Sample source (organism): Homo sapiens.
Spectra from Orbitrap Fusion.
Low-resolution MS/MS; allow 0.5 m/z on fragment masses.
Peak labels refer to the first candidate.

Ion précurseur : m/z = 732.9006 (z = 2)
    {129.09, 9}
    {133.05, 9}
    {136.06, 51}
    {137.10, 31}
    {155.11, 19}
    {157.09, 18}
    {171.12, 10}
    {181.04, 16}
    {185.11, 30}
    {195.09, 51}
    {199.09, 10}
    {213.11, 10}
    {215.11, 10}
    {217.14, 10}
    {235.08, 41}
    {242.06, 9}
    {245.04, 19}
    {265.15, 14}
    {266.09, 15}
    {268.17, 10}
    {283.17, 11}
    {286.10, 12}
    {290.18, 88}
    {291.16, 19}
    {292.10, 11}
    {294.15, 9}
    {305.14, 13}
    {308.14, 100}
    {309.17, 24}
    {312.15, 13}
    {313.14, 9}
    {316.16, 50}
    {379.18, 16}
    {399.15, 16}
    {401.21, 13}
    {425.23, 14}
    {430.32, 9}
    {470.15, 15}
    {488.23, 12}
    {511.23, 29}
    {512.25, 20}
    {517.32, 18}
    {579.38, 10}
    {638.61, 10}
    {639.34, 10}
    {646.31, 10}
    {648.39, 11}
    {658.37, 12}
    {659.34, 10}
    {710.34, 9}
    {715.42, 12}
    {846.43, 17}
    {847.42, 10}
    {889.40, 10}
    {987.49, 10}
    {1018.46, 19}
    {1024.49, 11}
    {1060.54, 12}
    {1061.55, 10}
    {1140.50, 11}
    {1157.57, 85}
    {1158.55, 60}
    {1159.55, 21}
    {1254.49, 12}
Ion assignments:
mz,ion
308.14,b3
290.18,b3-18
1157.57,y10
1158.55,y10 isotope
155.11,y1
517.32,y4
846.43,y7
265.15,y2-18
488.23,b5-18
1060.54,y9
283.17,y2
646.31,y5
1061.55,y9 isotope
171.12,b2
847.42,y7 isotope
579.38,y10^2
430.32,y3
Likeliest peptide: GIHPTIISESFQK(+8) (near certain, 99%)
Precursor error: +0.2 ppm | Share of listed intensity explained: 38%